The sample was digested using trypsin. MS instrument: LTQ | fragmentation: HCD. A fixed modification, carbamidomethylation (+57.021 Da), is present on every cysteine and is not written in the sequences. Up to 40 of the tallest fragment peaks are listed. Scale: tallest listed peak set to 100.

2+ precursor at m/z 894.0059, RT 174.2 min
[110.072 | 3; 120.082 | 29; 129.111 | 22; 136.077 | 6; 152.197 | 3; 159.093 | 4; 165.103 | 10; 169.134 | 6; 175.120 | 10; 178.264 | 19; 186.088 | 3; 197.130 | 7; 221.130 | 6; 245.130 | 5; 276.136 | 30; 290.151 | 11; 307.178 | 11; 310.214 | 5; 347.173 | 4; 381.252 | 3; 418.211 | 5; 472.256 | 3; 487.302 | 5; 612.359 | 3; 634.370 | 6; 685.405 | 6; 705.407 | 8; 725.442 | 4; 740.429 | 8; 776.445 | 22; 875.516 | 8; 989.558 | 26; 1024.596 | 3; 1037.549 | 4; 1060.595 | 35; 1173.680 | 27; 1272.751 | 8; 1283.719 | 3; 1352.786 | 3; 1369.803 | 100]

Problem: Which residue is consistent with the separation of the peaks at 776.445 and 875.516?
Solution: A difference of 99.071 is observed; it matches valine (V), residue mass 99.068.

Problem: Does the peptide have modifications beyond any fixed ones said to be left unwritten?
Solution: No modifications to list.

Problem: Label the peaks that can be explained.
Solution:
* 175.120 = y(1) +R
* 487.302 = y(5)
* 634.370 = y(6) +F
* 705.407 = y(7) +A
* 776.445 = y(8) +A
* 875.516 = y(9) +V
* 989.558 = y(10) +N
* 1060.595 = y(11) +A
* 1173.680 = y(12) +L
* 1272.751 = y(13) +V
* 1369.803 = y(14) +P
* 685.405 = y(14)(2+)
* 290.151 = b(3) +AAF
* 418.211 = b(4) +Q
* 1352.786 = y(14)-NH3
* 169.134 = internal-PV-CO
* 186.088 = internal-AN
* 197.130 = internal-PV
* 276.136 = internal-FQ
* 310.214 = internal-PVL
* 347.173 = internal-AFQ
* 381.252 = internal-PVLA
* 472.256 = internal-FQPV
* 120.082 = immonium F

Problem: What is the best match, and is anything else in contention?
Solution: AAFQPVLANVAAFGAALR (prob. 99%)

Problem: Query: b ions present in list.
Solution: b3 and b4.

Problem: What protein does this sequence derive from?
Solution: Probable aspartate aminotransferase protein (RHE_PB00131, Q2K256), residues 326 to 343.